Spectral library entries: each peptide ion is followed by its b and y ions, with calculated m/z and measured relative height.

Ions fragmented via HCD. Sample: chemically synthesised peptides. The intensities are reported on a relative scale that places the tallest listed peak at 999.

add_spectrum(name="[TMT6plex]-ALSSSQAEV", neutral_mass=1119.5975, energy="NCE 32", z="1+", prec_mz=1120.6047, peakList=[
    (301.207, 659, "b1"),
    (414.291, 819, "b2"),
    (501.323, 689, "b3"),
    (588.355, 500, "b4"),
    (675.387, 440, "b5"),
    (803.446, 999, "b6"),
    (874.483, 729, "b7"),
    (1003.526, 699, "b8")
])

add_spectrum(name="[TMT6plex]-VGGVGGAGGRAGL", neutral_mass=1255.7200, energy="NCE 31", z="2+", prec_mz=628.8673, peakList=[
    (132.102, 80, "y1"),
    (189.123, 180, "y2"),
    (260.160, 120, "y3"),
    (329.239, 999, "b1"),
    (386.260, 210, "b2"),
    (416.262, 20, "y4"),
    (443.282, 160, "b3"),
    (473.283, 20, "y5"),
    (499.291, 819, "b10^2"),
    (530.305, 70, "y6"),
    (534.809, 140, "b11^2"),
    (542.350, 350, "b4"),
    (563.320, 140, "b12^2"),
    (599.371, 150, "b5"),
    (656.393, 100, "b6"),
    (658.363, 60, "y8"),
    (715.385, 210, "y9"),
    (727.430, 150, "b7"),
    (784.451, 60, "b8"),
    (814.453, 40, "y10"),
    (841.473, 50, "b9"),
    (871.474, 70, "y11"),
    (928.496, 460, "y12")
])

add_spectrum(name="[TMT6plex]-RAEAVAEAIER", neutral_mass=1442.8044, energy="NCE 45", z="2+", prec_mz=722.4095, peakList=[
    (175.119, 999, "y1"),
    (304.162, 120, "y2"),
    (378.732, 140, "b5^2"),
    (386.271, 170, "b1"),
    (414.250, 230, "b6^2"),
    (417.246, 50, "y3"),
    (457.308, 30, "b2"),
    (478.772, 599, "b7^2"),
    (488.283, 340, "y4"),
    (514.290, 210, "b8^2"),
    (570.832, 10, "b9^2"),
    (586.351, 110, "b3"),
    (617.325, 30, "y5"),
    (657.388, 80, "b4"),
    (688.362, 70, "y6"),
    (756.457, 90, "b5"),
    (787.431, 50, "y7"),
    (827.494, 90, "b6"),
    (858.468, 130, "y8"),
    (956.536, 330, "b7"),
    (987.511, 50, "y9"),
    (1027.573, 120, "b8"),
    (1058.548, 150, "y10"),
    (1140.657, 10, "b9")
])

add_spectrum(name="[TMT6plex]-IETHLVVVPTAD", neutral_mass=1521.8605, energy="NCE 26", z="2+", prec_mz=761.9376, peakList=[
    (205.082, 10, "y2"),
    (306.130, 30, "y3"),
    (403.182, 889, "y4"),
    (461.782, 450, "b6^2"),
    (472.297, 20, "b2"),
    (502.251, 140, "y5"),
    (511.316, 919, "b7^2"),
    (560.850, 430, "b8^2"),
    (573.345, 10, "b3"),
    (601.319, 10, "y6"),
    (609.376, 20, "b9^2"),
    (659.900, 40, "b10^2"),
    (695.419, 40, "b11^2"),
    (710.403, 70, "b4"),
    (823.488, 120, "b5"),
    (922.556, 210, "b6"),
    (1021.624, 380, "b7"),
    (1120.693, 999, "b8")
])

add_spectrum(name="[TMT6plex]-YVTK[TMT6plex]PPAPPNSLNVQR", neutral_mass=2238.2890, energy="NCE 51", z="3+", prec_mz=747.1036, peakList=[
    (175.119, 390, "y1"),
    (303.178, 80, "y2"),
    (393.234, 999, "b1"),
    (402.246, 60, "y3"),
    (475.807, 420, "b4^2"),
    (492.302, 470, "b2"),
    (512.780, 20, "y9^2"),
    (516.289, 80, "y4"),
    (524.334, 70, "b5^2"),
    (593.350, 240, "b3"),
    (608.379, 130, "b7^2"),
    (629.373, 50, "y5"),
    (716.405, 90, "y6"),
    (830.448, 80, "y7"),
    (927.501, 130, "y8"),
    (950.608, 30, "b4"),
    (1024.553, 110, "y9"),
    (1095.591, 20, "y10"),
    (1192.643, 30, "y11"),
    (1289.696, 40, "y12")
])

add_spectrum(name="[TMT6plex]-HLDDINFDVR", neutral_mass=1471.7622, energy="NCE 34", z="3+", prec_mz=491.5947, peakList=[
    (175.119, 140, "y1"),
    (184.118, 60, "b1^2"),
    (240.660, 30, "b2^2"),
    (274.187, 999, "y2"),
    (298.174, 430, "b3^2"),
    (355.687, 919, "b4^2"),
    (367.229, 500, "b1"),
    (389.214, 170, "y3"),
    (412.229, 30, "b5^2"),
    (469.251, 30, "b6^2"),
    (480.313, 90, "b2"),
    (536.283, 180, "y4"),
    (595.340, 140, "b3"),
    (650.326, 500, "y5"),
    (710.367, 839, "b4"),
    (763.410, 60, "y6"),
    (823.451, 70, "b5"),
    (878.437, 70, "y7"),
    (937.494, 30, "b6"),
    (993.464, 30, "y8")
])